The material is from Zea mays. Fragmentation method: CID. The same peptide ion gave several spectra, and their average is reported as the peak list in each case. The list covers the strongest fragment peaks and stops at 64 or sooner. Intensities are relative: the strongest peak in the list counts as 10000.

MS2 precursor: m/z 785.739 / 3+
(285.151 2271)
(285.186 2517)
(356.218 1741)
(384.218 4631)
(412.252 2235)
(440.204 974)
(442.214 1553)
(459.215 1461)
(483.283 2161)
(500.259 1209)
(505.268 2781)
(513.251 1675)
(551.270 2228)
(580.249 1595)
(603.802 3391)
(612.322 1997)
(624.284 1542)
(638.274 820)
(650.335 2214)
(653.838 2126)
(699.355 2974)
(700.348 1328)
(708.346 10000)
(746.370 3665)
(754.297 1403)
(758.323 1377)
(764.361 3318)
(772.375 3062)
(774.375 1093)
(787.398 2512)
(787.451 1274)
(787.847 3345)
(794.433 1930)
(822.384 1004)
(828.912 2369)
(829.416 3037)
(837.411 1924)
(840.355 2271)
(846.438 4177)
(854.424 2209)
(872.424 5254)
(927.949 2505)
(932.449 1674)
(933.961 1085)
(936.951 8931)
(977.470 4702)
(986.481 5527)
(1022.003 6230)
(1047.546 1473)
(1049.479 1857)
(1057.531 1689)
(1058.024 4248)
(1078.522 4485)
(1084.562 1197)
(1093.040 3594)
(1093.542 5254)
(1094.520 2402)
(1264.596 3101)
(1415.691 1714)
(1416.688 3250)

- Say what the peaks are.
  356.218 [a5], 384.218 [b5], 483.283 [b6], 551.270 [y4], 612.322 [b7], 624.284 [y10^2+], 650.335 [y5], 699.355 [b8], 700.348 [b8 isotope], 708.346 [y12^2+], 772.375 [y13^2+], 787.398 [y6], 794.433 [b9-H2O], 828.912 [y14^2+], 829.416 [y14^2+ isotope], 872.424 [y15^2+], 927.949 [y16-H2O^2+], 936.951 [y16^2+], 977.470 [y17-H2O^2+], 986.481 [y17^2+], 1022.003 [y18^2+], 1057.531 [y19^2+], 1093.040 [y20^2+], 1093.542 [y20^2+ isotope], 1415.691 [y12]

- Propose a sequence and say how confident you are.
  AVAAAVESLQPAMESLHVQEFK
How sure: 99%
Lower-ranked matches: none

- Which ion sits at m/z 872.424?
  The signal at m/z 872.424 corresponds to y15^2+, namely the last 15 residues (SLQPAMESLHVQEFK), charge 2+.

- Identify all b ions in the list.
  b5, b6, b7 and b8.

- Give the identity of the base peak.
  Assignment for m/z 708.346: y12^2+, i.e. the last 12 residues (PAMESLHVQEFK), charge 2+.